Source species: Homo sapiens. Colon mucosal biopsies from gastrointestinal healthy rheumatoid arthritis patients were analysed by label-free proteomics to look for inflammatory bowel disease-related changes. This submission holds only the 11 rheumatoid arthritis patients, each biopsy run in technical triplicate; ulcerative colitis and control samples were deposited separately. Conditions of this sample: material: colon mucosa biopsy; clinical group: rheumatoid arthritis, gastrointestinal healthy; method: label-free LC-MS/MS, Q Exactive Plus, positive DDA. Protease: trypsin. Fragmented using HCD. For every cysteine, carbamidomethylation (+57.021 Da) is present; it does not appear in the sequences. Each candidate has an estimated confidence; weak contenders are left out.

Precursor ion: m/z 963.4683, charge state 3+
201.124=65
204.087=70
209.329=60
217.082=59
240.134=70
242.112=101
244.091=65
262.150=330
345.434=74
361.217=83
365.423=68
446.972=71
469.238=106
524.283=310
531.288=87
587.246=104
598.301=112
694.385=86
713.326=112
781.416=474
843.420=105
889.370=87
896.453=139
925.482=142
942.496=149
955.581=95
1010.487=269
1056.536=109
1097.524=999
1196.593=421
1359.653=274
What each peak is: 262.15 -> y2 +SR, 361.22 -> y3 +V, 524.28 -> y4 +Y, 694.39 -> y6 +GI, 781.42 -> y7 +S, 896.45 -> y8 +D, 1010.49 -> y9 +N, 1097.52 -> y10 +S, 1196.59 -> y11 +V, 1359.65 -> y12 +Y, 242.11 -> b3 +GPS, 469.24 -> b6 +GLG, 843.42 -> b9 +FNI, 942.50 -> b10 +V, 1056.54 -> b12 +GG, 598.30 -> b7-H2O, 713.33 -> b8-NH3, 925.48 -> b10-NH3, 217.08 -> int(TD), 244.09 -> int(DQ)
Peptide: GPSGLGFNIVGGTDQQYVSNDSGIYVSR selected as M+1 (prob. 0.90)
Mods: none
Elemental formula: C125H191N35O44
Monoisotopic mass: 2886.3784 Da
Intensity explained: 84%
Bond coverage: 15 of 27
Protein match: Synaptojanin-2-binding protein (SYNJ2BP, P57105)
Neutral mass: 2887.383 Da (M+1 peak)